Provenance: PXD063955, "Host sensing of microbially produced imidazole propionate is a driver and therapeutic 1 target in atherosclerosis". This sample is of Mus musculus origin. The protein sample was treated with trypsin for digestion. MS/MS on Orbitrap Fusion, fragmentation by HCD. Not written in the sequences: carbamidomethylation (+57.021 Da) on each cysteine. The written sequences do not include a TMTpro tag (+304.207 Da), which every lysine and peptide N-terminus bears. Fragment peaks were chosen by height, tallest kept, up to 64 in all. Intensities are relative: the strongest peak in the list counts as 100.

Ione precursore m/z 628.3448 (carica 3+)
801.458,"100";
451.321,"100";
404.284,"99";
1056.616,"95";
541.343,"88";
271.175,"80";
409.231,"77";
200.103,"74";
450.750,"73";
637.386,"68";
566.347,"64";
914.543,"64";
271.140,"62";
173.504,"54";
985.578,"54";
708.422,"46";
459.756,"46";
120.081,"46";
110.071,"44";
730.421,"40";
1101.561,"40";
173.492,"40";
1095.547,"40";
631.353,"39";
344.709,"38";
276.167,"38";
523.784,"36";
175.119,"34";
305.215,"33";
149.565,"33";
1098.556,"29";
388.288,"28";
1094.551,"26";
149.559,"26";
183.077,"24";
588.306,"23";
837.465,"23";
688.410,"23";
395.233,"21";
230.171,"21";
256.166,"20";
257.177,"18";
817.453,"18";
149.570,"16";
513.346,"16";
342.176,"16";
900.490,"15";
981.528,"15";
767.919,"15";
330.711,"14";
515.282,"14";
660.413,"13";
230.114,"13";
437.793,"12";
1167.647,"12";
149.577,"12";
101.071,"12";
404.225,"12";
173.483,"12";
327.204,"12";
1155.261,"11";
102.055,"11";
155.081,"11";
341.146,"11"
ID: VHFETQEAADK
Assignment confidence: 99%
Also possible: n/a
Mods: only the fixed ones
Elemental formula: C71[13C]14H133N17[15N]4O26
Theoretical neutral mass: 1882.0082 Da
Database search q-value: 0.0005
Taxon: Mus musculus
Order taken from the database: none
Peak assignments:
mz,ion
451.321,y1
566.347,y2
637.386,y3
708.422,y4
837.465,y5
404.284,b1
541.343,b2
271.175,b2(2+)
688.410,b3
344.709,b3(2+)
817.453,b4
409.231,b4(2+)
459.756,b5(2+)
523.784,b6(2+)
588.306,b7(2+)
900.490,b5-18
450.750,b5-18(2+)
513.346,a2
660.413,a3
230.114,TQ internal
101.071,Q immonium
102.055,E immonium
110.071,H immonium
120.081,F immonium
305.215,cleaved tag